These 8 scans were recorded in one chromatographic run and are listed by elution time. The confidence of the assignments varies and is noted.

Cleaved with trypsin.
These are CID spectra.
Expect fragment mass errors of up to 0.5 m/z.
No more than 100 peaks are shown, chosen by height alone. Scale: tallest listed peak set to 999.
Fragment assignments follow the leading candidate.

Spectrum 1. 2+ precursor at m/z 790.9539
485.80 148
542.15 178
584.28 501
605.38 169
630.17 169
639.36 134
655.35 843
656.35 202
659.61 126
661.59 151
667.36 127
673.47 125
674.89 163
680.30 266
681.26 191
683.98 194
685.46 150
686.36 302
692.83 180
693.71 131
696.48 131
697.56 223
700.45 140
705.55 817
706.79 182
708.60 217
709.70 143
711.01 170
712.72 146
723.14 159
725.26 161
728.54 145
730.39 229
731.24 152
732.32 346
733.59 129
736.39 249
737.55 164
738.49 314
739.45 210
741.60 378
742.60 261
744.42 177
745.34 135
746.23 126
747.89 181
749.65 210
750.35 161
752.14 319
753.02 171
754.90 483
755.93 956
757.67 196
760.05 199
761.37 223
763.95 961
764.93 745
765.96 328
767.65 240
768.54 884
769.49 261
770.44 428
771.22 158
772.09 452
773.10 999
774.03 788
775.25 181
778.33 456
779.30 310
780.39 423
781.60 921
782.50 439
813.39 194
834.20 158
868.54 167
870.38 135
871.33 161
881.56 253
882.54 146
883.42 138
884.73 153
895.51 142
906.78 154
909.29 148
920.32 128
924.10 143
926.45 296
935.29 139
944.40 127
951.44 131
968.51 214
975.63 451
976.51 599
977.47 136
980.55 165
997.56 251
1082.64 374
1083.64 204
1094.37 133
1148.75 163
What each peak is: 768.54 is y8; 655.35 is y7; 584.28 is y6; 1082.64 is y11; 926.45 is b9; 769.49 is y8 isotope; 881.56 is y9; 997.56 is b10; 968.51 is y10; 1083.64 is y11 isotope; 656.35 is y7 isotope; 813.39 is b8; 882.54 is y9 isotope; 700.45 is b7
Putative IDs:
#1 AVNN[+0.9840]VNSIIAPALVGK, tentative, 50%
#2 AVN[+0.9840]NVNSIIAPALVGK, doubtful, 35%
Observed mass: 1579.893 Da

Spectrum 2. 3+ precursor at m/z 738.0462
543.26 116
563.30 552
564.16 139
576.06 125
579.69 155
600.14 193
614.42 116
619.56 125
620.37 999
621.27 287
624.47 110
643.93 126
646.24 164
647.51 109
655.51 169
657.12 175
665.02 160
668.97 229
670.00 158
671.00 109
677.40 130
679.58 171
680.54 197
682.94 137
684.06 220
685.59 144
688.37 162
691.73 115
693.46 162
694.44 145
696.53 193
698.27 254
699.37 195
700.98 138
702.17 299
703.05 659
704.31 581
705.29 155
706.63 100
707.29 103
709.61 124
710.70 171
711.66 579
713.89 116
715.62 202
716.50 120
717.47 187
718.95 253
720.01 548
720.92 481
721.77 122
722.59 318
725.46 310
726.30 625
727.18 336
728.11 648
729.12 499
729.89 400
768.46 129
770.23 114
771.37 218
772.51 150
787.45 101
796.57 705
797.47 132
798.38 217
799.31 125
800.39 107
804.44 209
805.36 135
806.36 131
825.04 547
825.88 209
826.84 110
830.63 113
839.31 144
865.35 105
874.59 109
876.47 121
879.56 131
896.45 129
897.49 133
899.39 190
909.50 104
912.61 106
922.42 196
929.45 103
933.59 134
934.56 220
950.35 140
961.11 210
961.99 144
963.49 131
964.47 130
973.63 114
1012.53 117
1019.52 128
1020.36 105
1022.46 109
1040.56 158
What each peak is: 620.37 is y7; 796.57 is b17^2+; 704.31 is b15^2+; 563.30 is y6; 825.04 is b18^2+; 621.27 is y7 isotope; 804.44 is y9; 899.39 is b10; 564.16 is y6 isotope; 805.36 is y9 isotope; 1012.53 is b11; 543.26 is b6
Putative IDs:
#1 LDGDAAAGVELPQVAAIGGQSSGK as its M+1 isotope, fairly confident, 85%
Modifications: none | Monoisotopic mass: 2210.1179 Da | Share of listed intensity explained: 21% | Cleavages seen: 6 of 23 | Observed mass: 2211.117 Da (M+1 peak) | Order not shown by the fragments: L1-A6, A7-E10, P12-A15, A16-I17, G19-K24

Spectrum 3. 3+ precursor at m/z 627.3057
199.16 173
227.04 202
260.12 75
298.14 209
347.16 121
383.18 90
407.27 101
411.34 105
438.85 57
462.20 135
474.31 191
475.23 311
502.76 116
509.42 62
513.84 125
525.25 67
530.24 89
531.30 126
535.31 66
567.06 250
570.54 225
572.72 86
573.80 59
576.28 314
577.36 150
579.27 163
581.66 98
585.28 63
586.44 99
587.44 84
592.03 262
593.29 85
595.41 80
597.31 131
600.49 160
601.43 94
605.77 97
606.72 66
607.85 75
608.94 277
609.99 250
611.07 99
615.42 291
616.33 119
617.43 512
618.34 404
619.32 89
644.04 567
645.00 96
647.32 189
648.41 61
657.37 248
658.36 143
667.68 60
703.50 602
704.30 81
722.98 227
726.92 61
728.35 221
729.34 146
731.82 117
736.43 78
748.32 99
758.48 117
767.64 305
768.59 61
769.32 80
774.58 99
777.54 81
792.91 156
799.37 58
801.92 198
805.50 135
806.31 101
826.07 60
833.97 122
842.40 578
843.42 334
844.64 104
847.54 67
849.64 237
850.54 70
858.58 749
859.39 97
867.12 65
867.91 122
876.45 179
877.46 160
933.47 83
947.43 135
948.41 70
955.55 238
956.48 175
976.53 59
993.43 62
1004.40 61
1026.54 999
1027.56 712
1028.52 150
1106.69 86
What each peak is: 703.50 is b16^2+; 644.04 is b15-18^2+; 617.43 is b14^2+; 576.28 is y6; 475.23 is y5; 767.64 is b18^2+; 567.06 is b13^2+; 474.31 is b10^2+; 647.32 is y7; 876.45 is y10 or b9; 577.36 is y6 isotope; 947.43 is b10; 805.50 is b8; 531.30 is b12^2+; 347.16 is y3; 731.82 is b17^2+; 502.76 is b11^2+; 748.32 is y8; 933.47 is y11; 260.12 is y2; 948.41 is b10 isotope; 648.41 is y7 isotope
Putative IDs:
#1 FTAEDVAAAAGGATATGASLQ, fairly confident, 90%
Modifications: none | Monoisotopic mass: 1878.8959 Da | Share of listed intensity explained: 27% | Cleavages seen: 11 of 20 | Observed mass: 1878.895 Da | Order not shown by the fragments: F1-A8, L20-Q21

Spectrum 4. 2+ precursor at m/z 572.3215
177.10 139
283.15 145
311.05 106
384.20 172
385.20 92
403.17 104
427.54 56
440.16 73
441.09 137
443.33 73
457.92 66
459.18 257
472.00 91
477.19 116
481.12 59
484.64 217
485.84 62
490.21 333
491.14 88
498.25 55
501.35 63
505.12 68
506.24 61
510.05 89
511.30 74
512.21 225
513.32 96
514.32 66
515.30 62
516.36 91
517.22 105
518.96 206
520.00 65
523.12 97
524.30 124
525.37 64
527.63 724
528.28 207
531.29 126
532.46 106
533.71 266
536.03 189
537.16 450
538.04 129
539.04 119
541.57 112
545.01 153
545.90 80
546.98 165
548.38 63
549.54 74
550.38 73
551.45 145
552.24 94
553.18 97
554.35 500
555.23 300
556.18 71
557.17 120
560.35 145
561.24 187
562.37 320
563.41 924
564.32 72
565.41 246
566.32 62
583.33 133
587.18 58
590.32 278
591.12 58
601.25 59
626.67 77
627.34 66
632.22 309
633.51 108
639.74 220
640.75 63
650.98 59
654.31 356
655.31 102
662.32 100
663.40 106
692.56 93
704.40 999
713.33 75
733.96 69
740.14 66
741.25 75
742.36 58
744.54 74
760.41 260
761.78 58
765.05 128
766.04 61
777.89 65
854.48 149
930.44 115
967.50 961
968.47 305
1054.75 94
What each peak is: 967.50 is b12; 563.41 is precursor-18^2+; 654.31 is b9; 490.21 is y5; 632.22 is y7; 968.47 is b12 isotope; 760.41 is y9; 512.21 is b7; 561.24 is y6; 384.20 is b5; 854.48 is b11; 177.10 is y2; 441.09 is b6; 583.33 is b8; 930.44 is y11; 403.17 is y4; 655.31 is b9 isotope; 513.32 is b7 isotope; 491.14 is y5 isotope; 713.33 is a10; 741.25 is b10
Putative IDs:
#1 AAAGLGAAASLLSA, confident, 99%
Modifications: none | Monoisotopic mass: 1142.6295 Da | Share of listed intensity explained: 32% | Cleavages seen: 9 of 13 | Observed mass: 1142.628 Da | Order not shown by the fragments: G4-L5, S13-A14

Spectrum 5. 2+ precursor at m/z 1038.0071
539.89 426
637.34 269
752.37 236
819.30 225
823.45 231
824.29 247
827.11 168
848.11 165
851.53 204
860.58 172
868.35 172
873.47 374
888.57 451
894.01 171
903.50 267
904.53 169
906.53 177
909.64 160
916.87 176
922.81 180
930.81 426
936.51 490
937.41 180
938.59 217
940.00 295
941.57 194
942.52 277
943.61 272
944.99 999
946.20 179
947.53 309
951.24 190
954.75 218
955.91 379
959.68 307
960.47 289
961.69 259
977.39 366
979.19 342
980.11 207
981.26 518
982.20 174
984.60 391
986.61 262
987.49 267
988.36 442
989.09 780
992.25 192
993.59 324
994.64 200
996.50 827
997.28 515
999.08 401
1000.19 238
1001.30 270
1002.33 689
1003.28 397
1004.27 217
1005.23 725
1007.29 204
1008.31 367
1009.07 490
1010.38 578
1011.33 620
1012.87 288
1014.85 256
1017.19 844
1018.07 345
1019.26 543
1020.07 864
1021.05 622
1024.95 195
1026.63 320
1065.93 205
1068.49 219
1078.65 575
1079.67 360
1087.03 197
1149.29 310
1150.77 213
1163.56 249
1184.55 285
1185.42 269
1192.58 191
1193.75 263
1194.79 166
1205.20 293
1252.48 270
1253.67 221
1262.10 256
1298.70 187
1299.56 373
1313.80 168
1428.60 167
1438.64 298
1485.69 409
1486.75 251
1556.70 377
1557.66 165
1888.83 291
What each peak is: 944.99 is b17^2+; 981.26 is y18^2+; 936.51 is y9; 888.57 is b16^2+; 1485.69 is y14; 1556.70 is y15; 873.47 is b8-18; 993.59 is b18^2+; 1438.64 is b13; 1888.83 is b17; 1184.55 is y11; 1252.48 is b11; 637.34 is y6; 1185.42 is y11 isotope; 1486.75 is y14 isotope; 752.37 is y7; 823.45 is y8; 1253.67 is b11 isotope; 937.41 is y9 isotope; 916.87 is y17^2+; 1313.80 is y12; 1428.60 is y13; 1557.66 is y15 isotope
Putative IDs:
#1 NQYLAGDEFTLADLSHLPA, confident, 99%
Modifications: none | Monoisotopic mass: 2074.0007 Da | Share of listed intensity explained: 23% | Cleavages seen: 14 of 18 | Observed mass: 2074.000 Da | Order not shown by the fragments: Y3-L4, F9-T10, L14-H16

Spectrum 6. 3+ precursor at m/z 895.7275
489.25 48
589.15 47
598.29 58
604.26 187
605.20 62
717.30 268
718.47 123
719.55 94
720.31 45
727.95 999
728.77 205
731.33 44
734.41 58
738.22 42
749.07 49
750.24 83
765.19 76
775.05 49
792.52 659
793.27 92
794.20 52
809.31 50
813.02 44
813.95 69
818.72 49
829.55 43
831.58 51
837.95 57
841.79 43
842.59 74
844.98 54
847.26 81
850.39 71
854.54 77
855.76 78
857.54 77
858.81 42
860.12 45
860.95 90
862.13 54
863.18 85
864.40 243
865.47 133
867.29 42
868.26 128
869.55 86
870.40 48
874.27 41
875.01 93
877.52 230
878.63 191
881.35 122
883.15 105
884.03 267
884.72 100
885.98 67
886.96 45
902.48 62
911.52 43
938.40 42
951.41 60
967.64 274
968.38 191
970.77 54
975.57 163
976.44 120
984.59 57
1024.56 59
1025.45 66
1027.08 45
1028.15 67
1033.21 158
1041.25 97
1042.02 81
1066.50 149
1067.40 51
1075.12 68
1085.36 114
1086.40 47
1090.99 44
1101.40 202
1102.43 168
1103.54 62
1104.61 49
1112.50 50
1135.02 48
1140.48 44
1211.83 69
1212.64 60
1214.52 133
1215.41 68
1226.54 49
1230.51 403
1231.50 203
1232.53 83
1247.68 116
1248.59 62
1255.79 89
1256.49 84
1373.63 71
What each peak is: 727.95 is y12^2+; 792.52 is y13^2+; 1230.51 is b11; 717.30 is y6; 864.40 is y7; 1231.50 is b11 isotope; 1101.40 is b10; 604.26 is y5; 1102.43 is b10 isotope; 1066.50 is y9; 865.47 is y7 isotope; 718.47 is y6 isotope; 881.35 is b8; 1041.25 is b18^2+; 1255.79 is b22^2+; 1025.45 is y17^2+; 605.20 is y5 isotope; 951.41 is y8; 734.41 is b7; 1067.40 is y9 isotope; 489.25 is y4; 938.40 is b9
Putative IDs:
#1 IGMAFDVM[+15.9949]GYEPYQDSFLDDQAR as its M+1 isotope, leaning, 65%
#2 IGM[+15.9949]AFDVMGYEPYQDSFLDDQAR as its M+1 isotope, doubtful, 35%
Observed mass: 2684.161 Da (M+1 peak)

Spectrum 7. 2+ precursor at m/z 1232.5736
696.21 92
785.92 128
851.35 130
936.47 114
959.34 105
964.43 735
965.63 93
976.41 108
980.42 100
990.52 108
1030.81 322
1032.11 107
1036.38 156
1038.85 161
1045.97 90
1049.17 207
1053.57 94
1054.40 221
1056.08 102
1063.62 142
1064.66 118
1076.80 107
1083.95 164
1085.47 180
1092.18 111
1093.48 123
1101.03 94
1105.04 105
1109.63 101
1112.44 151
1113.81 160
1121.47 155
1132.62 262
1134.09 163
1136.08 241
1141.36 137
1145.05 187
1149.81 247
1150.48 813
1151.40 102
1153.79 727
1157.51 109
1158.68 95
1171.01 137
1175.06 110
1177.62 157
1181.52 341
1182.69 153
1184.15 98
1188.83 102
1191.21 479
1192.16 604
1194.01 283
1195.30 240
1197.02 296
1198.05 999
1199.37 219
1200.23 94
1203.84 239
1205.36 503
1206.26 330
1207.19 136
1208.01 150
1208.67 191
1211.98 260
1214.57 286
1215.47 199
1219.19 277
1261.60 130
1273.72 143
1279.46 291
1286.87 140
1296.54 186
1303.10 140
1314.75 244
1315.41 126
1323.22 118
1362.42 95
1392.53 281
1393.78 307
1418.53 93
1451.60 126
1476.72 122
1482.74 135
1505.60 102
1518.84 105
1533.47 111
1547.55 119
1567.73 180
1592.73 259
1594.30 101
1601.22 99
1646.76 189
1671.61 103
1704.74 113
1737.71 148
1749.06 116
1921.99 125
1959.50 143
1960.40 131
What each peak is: 1150.48 is y10; 964.43 is y8; 1153.79 is y21^2+; 1279.46 is y11; 1392.53 is y12; 1592.73 is y14; 1314.75 is b13; 1054.40 is b11-18; 1296.54 is b13-18; 1063.62 is y9; 1482.74 is b15-18; 1921.99 is y17; 1064.66 is y9 isotope; 1105.04 is y20^2+; 959.34 is b10; 1505.60 is y13; 1151.40 is y10 isotope; 965.63 is y8 isotope
Putative IDs:
#1 ASPSAEDLTSILESVGC[+57.0215]EIDNEK, confident, 99%
Modifications: carbamidomethylation on C17 | Monoisotopic mass: 2463.1323 Da | Share of listed intensity explained: 24% | Cleavages seen: 10 of 22 | Observed mass: 2463.133 Da | Order not shown by the fragments: A1-S2, S4-E6, D7-T9, G16-K23

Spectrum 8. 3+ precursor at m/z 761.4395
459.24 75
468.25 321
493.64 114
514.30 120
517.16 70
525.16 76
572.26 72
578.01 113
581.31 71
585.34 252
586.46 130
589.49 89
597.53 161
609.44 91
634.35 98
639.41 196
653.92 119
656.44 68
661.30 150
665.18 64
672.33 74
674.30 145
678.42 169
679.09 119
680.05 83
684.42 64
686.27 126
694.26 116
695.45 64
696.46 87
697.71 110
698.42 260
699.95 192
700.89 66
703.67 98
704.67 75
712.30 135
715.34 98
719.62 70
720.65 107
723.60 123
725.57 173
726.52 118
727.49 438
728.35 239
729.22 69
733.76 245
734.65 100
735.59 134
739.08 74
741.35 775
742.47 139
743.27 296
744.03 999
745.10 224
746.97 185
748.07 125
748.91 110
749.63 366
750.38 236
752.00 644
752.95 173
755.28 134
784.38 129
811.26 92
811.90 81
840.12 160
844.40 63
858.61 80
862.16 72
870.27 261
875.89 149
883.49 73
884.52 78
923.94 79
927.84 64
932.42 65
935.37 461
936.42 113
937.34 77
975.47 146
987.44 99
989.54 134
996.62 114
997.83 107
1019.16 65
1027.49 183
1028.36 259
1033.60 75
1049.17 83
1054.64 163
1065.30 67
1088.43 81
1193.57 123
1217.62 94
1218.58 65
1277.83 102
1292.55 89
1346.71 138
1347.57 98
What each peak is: 870.27 is y16^2+; 698.42 is y6; 585.34 is y5; 639.41 is y12^2+; 755.28 is precursor-18^3+; 586.46 is y5 isotope; 514.30 is y4; 996.62 is y9; 1277.83 is y12; 987.44 is b9-17; 703.67 is y13^2+; 884.52 is b17^2+; 525.16 is b5-18
Putative IDs:
#1 QVGEEPHVQPALNAILAIILR as its M+1 isotope, confident, 99%
Modifications: none | Monoisotopic mass: 2280.2954 Da | Share of listed intensity explained: 13% | Cleavages seen: 7 of 20 | Observed mass: 2281.297 Da (M+1 peak) | Order not shown by the fragments: Q1-E5, P6-V8, P10-L12, N13-I15, I18-R21